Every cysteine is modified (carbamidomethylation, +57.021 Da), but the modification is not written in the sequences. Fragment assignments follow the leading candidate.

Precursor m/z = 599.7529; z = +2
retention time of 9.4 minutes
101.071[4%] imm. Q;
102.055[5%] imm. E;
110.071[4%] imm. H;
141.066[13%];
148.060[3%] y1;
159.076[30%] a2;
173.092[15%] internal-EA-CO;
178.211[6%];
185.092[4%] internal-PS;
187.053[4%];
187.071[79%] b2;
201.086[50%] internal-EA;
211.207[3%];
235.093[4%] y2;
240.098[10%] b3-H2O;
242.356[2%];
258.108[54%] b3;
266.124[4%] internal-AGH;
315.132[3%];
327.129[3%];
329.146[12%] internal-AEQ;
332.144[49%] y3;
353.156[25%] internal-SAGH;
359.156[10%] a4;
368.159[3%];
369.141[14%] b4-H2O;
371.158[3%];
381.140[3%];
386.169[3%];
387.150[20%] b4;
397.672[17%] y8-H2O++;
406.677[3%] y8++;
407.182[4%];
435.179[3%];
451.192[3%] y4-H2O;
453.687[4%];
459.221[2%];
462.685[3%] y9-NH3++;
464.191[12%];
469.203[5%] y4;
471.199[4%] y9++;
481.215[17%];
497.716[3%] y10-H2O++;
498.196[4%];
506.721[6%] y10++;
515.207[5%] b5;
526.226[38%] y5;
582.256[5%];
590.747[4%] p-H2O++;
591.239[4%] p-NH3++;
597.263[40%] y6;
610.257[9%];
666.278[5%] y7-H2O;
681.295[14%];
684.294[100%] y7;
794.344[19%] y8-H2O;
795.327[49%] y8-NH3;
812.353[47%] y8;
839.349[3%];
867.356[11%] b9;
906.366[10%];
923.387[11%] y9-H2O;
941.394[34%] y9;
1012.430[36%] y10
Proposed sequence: GEAEQSAGHPSE
Estimated confidence: very strong
Competing matches: none found
Modified residues: none; Elemental formula: C47H71N15O22; Theoretical neutral mass: 1197.4898 Da; Precursor error: +1.2 ppm; Matched intensity: 87%; Order not fixed by the main ion series: G1-E2

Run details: Fragmentation: HCD; instrument: Orbitrap Fusion ETD. The peptides are synthetic standards.